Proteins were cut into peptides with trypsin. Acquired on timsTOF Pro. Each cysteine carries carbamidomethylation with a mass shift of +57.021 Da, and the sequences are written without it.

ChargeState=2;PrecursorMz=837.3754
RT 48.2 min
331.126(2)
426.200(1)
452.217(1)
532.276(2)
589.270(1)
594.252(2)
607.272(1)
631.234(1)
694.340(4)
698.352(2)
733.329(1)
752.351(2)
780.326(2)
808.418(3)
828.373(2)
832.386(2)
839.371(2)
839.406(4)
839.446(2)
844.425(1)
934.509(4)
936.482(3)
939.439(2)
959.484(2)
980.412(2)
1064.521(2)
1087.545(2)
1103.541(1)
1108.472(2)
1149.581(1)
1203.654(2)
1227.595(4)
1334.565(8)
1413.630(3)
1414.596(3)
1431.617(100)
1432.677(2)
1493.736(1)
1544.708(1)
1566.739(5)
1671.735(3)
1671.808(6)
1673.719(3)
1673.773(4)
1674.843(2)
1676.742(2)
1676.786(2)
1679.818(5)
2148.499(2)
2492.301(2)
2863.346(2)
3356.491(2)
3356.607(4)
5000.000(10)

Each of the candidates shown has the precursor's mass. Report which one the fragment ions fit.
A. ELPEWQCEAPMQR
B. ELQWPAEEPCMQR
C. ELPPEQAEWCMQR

Option C.

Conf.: 0.99
Ion assignments: y4 at 594.252 | y5 at 780.326 | y7 at 980.412 | y8 at 1108.472 | y10 at 1334.565 | y11 at 1431.617 | y12 at 1544.708 | b6 at 694.340 | y11-NH3 at 1414.596 | p-H2O++ at 828.373 | int PEQA at 426.200 | int PPEQ at 452.217
Another precursor seems to contribute: GGESIYQQLYGEQAK, charge 2, m/z 835.91; its peaks: b4 at 331.126 | y5 at 532.276 | b6 at 607.272 | y7 at 808.418 | y8 at 936.482